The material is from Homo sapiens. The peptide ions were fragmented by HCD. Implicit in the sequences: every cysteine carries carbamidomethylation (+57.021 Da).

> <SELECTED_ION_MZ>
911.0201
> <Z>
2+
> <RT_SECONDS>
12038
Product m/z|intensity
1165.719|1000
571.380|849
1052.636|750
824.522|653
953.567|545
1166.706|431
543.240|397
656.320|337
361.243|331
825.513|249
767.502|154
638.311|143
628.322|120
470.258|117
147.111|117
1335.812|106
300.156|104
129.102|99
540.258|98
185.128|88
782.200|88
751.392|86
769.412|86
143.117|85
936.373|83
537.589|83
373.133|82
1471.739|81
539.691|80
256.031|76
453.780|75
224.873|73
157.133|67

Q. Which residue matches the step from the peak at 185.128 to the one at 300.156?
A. The separation is 115.028, consistent with aspartate (D) at residue mass 115.027.

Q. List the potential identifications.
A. ALDAN[Deamidated]GIIVEGPVPITIK 99%

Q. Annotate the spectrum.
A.
| m/z | ion |
|---|---|
| 147.111 | y1 |
| 361.243 | y3 |
| 571.380 | y5 |
| 767.502 | y7 |
| 824.522 | y8 |
| 953.567 | y9 |
| 1052.636 | y10 |
| 1165.719 | y11 |
| 1335.812 | y13 |
| 185.128 | b2 |
| 300.156 | b3 |
| 543.240 | b6 |
| 656.320 | b7 |
| 769.412 | b8 |
| 129.102 | y1-H2O |
| 638.311 | b7-H2O |
| 751.392 | b8-H2O |
| 157.133 | a2 |